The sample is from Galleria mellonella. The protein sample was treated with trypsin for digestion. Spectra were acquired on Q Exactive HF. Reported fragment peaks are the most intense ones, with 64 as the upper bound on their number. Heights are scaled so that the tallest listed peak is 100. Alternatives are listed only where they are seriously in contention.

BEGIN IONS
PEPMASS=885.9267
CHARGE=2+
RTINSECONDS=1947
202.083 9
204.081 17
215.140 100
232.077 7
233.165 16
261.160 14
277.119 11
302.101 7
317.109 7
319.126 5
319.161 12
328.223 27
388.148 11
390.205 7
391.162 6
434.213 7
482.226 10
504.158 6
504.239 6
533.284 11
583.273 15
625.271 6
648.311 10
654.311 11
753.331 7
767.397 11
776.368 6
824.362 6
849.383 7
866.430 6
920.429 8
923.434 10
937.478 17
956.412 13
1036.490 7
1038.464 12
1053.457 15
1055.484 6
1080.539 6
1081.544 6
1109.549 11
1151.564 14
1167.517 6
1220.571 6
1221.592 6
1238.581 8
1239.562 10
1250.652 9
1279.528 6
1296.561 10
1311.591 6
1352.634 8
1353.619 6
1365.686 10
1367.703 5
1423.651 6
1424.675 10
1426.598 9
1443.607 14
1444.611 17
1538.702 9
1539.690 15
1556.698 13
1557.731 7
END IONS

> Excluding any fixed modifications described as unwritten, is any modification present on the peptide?
None to report.

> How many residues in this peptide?
17 residues in total.

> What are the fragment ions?
319.126 is y3; 956.412 is y10; 1053.457 is y11; 1167.517 is y12; 1296.561 is y13; 1443.607 is y14; 1556.698 is y15; 215.140 is b2; 328.223 is b3; 1080.539 is b10; 1151.564 is b11; 1250.652 is b12; 1365.686 is b13; 302.101 is y3-NH3; 388.148 is y4-H2O; 504.158 is y5-NH3; 1279.528 is y13-NH3; 1426.598 is y14-NH3; 1538.702 is y15-H2O; 1539.690 is y15-NH3; 202.083 is int. SN; 233.165 is int. IF-CO; 261.160 is int. IF; 277.119 is int. FE; 317.109 is int. DSN; 390.205 is int. IFE; 391.162 is int. FEN; 434.213 is int. PHGAA; 533.284 is int. PHGAAV; 1081.544 is b10 isotope; 1444.611 is y14 isotope

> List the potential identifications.
TIIFENPHGAAVDSNAD (90%)

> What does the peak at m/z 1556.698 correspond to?
What appears at m/z 1556.698 is y15, namely the last 15 residues (IFENPHGAAVDSNAD), charge 1+.

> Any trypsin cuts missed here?
None present.

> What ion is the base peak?
mz=215.140; ion=b2; description=the first 2 residues (TI), charge 1+

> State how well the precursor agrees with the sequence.
Compared with the calculated m/z (885.9183), the error amounts to +9.5 ppm.